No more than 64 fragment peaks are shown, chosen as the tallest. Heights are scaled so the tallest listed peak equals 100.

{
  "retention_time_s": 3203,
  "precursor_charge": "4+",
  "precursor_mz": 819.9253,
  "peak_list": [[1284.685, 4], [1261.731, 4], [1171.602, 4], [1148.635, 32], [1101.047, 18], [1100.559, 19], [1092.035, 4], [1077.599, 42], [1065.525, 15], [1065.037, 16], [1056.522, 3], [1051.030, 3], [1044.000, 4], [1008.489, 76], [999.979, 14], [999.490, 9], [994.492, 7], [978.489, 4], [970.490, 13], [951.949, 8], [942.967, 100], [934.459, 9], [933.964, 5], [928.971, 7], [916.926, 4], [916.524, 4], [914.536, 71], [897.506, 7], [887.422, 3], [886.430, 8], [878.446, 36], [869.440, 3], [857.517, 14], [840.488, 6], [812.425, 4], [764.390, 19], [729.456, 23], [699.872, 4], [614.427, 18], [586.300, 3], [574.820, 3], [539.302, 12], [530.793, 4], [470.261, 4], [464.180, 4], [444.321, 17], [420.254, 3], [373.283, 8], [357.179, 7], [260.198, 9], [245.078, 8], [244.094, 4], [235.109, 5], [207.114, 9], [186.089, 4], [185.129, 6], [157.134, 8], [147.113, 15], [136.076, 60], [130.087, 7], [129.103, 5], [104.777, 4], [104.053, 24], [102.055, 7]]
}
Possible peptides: {"ALSEEKRDELLNEIDEMIAYGQDGIALIK": "99%"}
Formula: C142H234N36O50S; Cleavages seen: 18 of 28; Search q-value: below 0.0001; From protein: F420-non-reducing hydrogenase subunit alpha (vhuA, Q6LWL5); Position in protein: 175-203; Precursor neutral mass: 3275.672 Da; Stretches of unproven order: A1-L2, S3-L10, I14-D15, G24-I25
Fragment annotation: 147.113 [y1], 260.198 [y2], 373.283 [y3], 444.321 [y4], 614.427 [y6], 729.456 [y7], 857.517 [y8], 914.536 [y9], 1077.599 [y10], 539.302 [y10(2+)], 1148.635 [y11], 574.820 [y11(2+)], 1261.731 [y12], 185.129 [b2], 1171.602 [b10], 586.300 [b10(2+)], 1284.685 [b11], 699.872 [b12(2+)], 764.390 [b13(2+)], 878.446 [b15(2+)], 942.967 [b16(2+)], 1008.489 [b17(2+)], 1065.037 [b18(2+)], 1100.559 [b19(2+)], 129.103 [y1-H2O], 130.087 [y1-NH3], 840.488 [y8-NH3], 420.254 [y8-H2O(2+)], 897.506 [y9-NH3], 530.793 [y10-NH3(2+)], 812.425 [b14-NH3(2+)], 869.440 [b15-H2O(2+)], 933.964 [b16-H2O(2+)], 934.459 [b16-NH3(2+)], 999.490 [b17-H2O(2+)], 999.979 [b17-NH3(2+)], 1056.522 [b18-NH3(2+)], 1092.035 [b19-NH3(2+)], 157.134 [a2], 186.089 [GQ internal], 207.114 [AY-CO internal], 235.109 [AY internal], 244.094 [NE internal], 245.078 [DE internal], 357.179 [LNE internal], 464.180 [YGQD internal], 470.261 [ELLN internal], 102.055 [immonium E], 104.053 [immonium M], 136.076 [immonium Y]

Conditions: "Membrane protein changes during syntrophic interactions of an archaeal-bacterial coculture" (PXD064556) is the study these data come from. Species in the dataset: Nitratidesulfovibrio vulgaris str. Hildenborough and Methanococcus maripaludis S2. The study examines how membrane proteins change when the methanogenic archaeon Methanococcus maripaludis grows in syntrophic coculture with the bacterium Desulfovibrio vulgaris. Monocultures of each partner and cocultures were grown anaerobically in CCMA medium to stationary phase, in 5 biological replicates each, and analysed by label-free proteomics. Recorded for this sample: material: whole cells; medium: CCMA medium, anaerobic, 37 °C; time: stationary phase. Proteins were subjected to digestion with trypsin. The measurements used Orbitrap Exploris 480 as the mass spectrometer and HCD for fragmentation.